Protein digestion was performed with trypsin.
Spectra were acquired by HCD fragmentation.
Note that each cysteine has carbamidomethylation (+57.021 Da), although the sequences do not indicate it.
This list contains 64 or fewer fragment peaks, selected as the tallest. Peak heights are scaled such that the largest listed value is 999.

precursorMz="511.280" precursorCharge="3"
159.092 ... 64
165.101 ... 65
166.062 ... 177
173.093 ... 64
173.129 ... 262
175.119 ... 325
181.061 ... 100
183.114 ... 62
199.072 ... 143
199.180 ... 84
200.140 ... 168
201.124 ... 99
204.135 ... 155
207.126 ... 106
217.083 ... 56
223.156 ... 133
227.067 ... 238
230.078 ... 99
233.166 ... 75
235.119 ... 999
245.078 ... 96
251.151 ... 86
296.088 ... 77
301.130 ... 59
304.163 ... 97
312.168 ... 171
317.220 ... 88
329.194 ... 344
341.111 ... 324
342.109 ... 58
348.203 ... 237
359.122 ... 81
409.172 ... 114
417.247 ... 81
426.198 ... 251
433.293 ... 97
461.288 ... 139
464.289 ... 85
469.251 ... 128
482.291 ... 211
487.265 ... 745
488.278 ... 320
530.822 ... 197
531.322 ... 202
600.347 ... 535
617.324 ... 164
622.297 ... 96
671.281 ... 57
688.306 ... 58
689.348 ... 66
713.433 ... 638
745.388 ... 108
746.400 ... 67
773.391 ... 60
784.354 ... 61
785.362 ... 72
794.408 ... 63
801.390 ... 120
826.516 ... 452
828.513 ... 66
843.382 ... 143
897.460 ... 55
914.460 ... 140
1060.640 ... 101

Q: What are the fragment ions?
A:
m/z 235.119: internal PH
m/z 487.265: y5
m/z 713.433: y7
m/z 600.347: y6
m/z 826.516: y8
m/z 329.194: y3
m/z 175.119: y1
m/z 341.111: b3-H2O
m/z 227.067: b2-H2O
m/z 348.203: internal IPH
m/z 482.291: y9(2+)
m/z 531.322: y10(2+) isotope
m/z 530.822: y10(2+)
m/z 312.168: y3-NH3
m/z 461.288: internal IPHI
m/z 223.156: internal HI-CO
m/z 469.251: y5-H2O
m/z 801.390: b7-H2O
m/z 207.126: internal PH-CO
m/z 1060.640: y10
m/z 230.078: internal DN
m/z 245.078: b2
m/z 251.151: internal HI
m/z 359.122: b3
m/z 165.101: y3(2+)
m/z 688.306: b6-H2O
m/z 217.083: a2

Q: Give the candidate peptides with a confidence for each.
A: EDNIPHIIIGTPGR, 99%

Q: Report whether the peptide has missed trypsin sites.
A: There are none.